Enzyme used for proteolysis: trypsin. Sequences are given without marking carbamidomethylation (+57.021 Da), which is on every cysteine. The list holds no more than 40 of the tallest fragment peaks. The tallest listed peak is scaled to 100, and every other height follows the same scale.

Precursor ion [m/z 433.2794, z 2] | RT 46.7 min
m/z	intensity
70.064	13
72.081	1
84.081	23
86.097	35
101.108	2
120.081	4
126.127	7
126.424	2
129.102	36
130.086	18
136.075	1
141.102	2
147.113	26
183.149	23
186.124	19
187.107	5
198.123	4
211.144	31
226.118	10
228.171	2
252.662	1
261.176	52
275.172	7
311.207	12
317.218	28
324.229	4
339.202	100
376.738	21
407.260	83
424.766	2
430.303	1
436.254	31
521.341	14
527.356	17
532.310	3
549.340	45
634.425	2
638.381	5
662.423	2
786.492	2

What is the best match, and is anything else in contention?
1. AGPLPLGLK: 95%

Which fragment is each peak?
b4 (339.202) | b6 (549.340) | y1-H2O (129.102) | immonium L/I (86.097) | b5 (436.254) | int(PL) (211.144) | y3 (317.218) | y1 (147.113) | int(PL-CO) (183.149) | immonium K-NH3 (84.081) | y1-NH3 (130.086) | y5 (527.356) | a6 (521.341) | immonium P (70.064) | a4 (311.207) | b3 (226.118) | a3 (198.123) | int(LPL) (324.229) | immonium K (101.108) | p-NH3 2+ (424.766) | y4 (430.303)

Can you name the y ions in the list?
y1, y3, y4 and y5.

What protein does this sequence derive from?
Uncharacterized protein (SMACR_07879, A0A8S8ZDV0), residues 911 to 919.